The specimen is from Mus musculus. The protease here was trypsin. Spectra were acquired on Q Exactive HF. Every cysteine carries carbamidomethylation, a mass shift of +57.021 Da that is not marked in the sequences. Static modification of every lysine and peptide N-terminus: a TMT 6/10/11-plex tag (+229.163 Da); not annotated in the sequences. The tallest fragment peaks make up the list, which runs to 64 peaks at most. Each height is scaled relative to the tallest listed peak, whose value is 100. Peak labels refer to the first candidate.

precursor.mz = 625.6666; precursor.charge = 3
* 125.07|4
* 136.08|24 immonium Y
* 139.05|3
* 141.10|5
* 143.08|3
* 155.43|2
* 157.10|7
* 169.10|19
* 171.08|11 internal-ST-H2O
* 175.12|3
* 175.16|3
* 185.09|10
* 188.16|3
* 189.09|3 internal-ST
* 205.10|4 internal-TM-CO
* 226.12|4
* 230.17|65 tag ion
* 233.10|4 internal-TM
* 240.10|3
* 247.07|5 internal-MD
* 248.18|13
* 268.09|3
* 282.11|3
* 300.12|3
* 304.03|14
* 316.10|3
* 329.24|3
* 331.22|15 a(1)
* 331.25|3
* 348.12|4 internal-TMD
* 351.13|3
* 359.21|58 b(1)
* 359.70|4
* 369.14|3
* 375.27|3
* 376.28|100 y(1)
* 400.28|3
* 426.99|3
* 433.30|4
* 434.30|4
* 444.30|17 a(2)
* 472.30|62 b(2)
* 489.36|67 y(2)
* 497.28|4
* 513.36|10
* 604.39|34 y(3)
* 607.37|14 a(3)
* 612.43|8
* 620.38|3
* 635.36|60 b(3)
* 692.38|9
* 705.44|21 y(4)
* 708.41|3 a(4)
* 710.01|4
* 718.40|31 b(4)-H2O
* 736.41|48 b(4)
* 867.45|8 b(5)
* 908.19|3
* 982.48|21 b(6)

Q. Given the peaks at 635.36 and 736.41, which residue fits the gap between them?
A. Gap 101.05: threonine (T), residue mass 101.05.

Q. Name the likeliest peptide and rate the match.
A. EIYTMDSTTDIK
Estimated confidence: 99%

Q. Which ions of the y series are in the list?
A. y1, y2, y3 and y4.

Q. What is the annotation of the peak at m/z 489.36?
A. Peak at m/z 489.36, assigned y(2): the last 2 residues (IK), charge 1+.

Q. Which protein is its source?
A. Lysosome-associated membrane glycoprotein 1 (Lamp1, P11438), residues 129 to 140.

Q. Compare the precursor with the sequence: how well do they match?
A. The calculated m/z is 625.6656, so the error is +1.6 ppm.